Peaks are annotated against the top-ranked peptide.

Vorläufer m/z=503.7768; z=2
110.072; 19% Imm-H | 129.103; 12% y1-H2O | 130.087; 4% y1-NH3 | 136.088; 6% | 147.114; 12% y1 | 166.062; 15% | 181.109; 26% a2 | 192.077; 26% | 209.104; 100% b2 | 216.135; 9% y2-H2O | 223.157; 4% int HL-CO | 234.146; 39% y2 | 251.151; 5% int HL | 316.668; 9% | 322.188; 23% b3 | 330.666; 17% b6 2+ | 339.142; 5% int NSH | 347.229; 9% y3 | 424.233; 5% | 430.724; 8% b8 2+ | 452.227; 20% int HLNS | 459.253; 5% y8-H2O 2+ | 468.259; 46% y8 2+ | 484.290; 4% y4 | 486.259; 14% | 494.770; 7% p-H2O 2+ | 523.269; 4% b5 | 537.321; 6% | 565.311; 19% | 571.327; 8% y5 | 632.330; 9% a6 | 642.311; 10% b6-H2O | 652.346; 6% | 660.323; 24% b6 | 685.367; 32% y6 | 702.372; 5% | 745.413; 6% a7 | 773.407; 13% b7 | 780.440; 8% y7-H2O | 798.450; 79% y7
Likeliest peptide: AHLNSHISK
Estimated probability: 0.99
Modified residues: none
Monoisotopic mass: 1005.5356 Da
Bond coverage: 8 of 8
Order not shown by the fragments: none

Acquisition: Species of origin: Desulfofundulus sp. TPOSR. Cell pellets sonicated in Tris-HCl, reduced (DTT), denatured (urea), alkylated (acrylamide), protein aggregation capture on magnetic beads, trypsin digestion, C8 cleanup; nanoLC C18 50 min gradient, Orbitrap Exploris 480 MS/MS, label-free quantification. Sample details: strain: TPOSR (DSM 110707); genome: GCF_011393055.1; material: cells; treatment: lactate (20 mM) as electron donor; time: mid-exponential phase. The protease here was trypsin. Spectra were acquired by HCD fragmentation; the instrument was Orbitrap Exploris 480.